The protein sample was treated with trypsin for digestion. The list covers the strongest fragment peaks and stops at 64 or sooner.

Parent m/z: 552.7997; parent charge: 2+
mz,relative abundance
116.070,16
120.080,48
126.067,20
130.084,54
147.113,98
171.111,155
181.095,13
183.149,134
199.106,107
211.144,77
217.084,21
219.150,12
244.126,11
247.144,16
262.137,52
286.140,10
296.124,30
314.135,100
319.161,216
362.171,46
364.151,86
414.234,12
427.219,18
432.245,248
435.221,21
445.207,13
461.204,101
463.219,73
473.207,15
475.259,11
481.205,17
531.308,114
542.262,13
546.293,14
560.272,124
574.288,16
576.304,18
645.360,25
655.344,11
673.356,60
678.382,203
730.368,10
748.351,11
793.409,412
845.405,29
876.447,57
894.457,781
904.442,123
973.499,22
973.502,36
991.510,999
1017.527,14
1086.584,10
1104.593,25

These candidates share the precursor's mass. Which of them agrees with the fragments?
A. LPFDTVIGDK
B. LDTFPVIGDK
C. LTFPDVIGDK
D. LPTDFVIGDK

Option D: LPTDFVIGDK.

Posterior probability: 0.99
Annotation:
147.113 y1
262.137 y2
319.161 y3
432.245 y4
531.308 y5
678.382 y6
793.409 y7
894.457 y8
991.510 y9
211.144 b2
427.219 b4
574.288 b5
673.356 b6
130.084 y1-NH3
244.126 y2-H2O
414.234 y4-H2O
876.447 y8-H2O
973.499 y9-H2O
655.344 b6-H2O
183.149 a2
546.293 a5
645.360 a6
1104.593 prec
171.111 internal IG
181.095 internal PT-H2O
199.106 internal PT
217.084 internal TD
219.150 internal FV-CO
247.144 internal FV
286.140 internal IGD
296.124 internal PTD-H2O
314.135 internal PTD
362.171 internal DFV
364.151 internal TDF
461.204 internal PTDF
463.219 internal TDFV
560.272 internal PTDFV
120.080 F immonium